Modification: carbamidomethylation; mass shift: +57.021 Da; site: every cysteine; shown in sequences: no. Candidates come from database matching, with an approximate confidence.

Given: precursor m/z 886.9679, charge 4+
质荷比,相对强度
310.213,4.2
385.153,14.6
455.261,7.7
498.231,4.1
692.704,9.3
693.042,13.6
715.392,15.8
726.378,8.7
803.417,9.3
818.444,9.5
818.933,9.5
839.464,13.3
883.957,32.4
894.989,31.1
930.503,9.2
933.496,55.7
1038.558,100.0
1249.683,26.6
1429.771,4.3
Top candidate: GGLQVGDVILSMNGQPIVMSADLPHLVGGLKDGEK
Reliability: 0.90
Also possible: none close
Precursor error: -0.1 ppm
Share of listed intensity explained: 77%
Bonds covered: 9 of 34
Observed mass: 3543.842 Da
Stretches of unproven order: G1-V5, G6-V8, L10-Q15, P16-I17, S20-L23, P24-V27, G28-K35
What each peak is: 310.213 = int. PIV, 455.261 = b5+, 692.704 = y20+++, 693.042 = y20+++ isotope, 726.378 = b8+, 803.417 = y8+, 818.444 = y16++, 839.464 = b9+, 883.957 = y17++, 933.496 = y18++, 1038.558 = y20++, 1249.683 = y12+

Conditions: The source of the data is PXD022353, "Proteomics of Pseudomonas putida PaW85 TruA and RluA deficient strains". Organism(s): Pseudomonas putida KT2440. The sample: strain: PaW85 (KT2440 isogenic); material: whole cells; genotype: wild type; medium: M9 glucose + casamino acids; time: mid-log phase. The protease here was trypsin. Data acquired on LTQ Orbitrap XL.